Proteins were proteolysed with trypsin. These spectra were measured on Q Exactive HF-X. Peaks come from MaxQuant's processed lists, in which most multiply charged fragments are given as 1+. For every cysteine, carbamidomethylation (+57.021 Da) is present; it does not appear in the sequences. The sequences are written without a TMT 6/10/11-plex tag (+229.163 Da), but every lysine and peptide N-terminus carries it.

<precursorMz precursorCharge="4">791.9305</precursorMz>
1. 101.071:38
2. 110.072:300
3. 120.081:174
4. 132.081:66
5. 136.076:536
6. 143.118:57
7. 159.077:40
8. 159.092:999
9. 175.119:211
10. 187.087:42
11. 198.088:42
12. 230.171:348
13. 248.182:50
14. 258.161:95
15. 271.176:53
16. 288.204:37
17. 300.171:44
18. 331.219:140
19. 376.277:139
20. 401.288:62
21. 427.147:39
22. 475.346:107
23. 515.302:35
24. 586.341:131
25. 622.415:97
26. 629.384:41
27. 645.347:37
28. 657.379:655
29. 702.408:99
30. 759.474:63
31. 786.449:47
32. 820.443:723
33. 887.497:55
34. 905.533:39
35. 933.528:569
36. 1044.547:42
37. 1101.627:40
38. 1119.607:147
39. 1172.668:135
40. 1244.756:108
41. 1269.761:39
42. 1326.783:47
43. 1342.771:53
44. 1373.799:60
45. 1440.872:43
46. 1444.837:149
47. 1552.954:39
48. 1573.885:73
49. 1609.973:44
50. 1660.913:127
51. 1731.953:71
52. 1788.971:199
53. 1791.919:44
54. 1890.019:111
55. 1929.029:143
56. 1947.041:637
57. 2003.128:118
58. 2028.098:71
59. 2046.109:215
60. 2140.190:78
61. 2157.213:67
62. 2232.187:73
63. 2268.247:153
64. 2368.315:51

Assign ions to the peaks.
y1 +R = 175.119 | y2 +L = 288.204 | y3 +L = 401.288 | y7 = 786.449 | y8 +T = 887.497 | y9 +K = 1244.756 | y10 +E = 1373.799 | y11 +A = 1444.837 | y12 +E = 1573.885 | y13 +S = 1660.913 | y14 +A = 1731.953 | y15 +G = 1788.971 | y16 +T = 1890.019 | y17 +G = 1947.041 | y18 +V = 2046.109 | y19 +W = 2232.187 | b1 +T = 331.219 | b3 +PS = 515.302 | b4 +A = 586.341 | b5 +A = 657.379 | b6 +Y = 820.443 | b7 +L = 933.528 | b8 +W = 1119.607 | b16 = 1791.919 | y2-NH3 = 271.176 | y17-H2O = 1929.029 | y18-H2O = 2028.098 | a5 = 629.384 | a7 = 905.533 | int. SA = 159.077 | int. LW = 300.171 | Imm-Q = 101.071 | Imm-Y = 136.076 | Imm-W = 159.092 | whole tag = 230.171

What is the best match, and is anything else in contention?
TPSAAYLWVGTGASEAEKTGAQELLR, 99%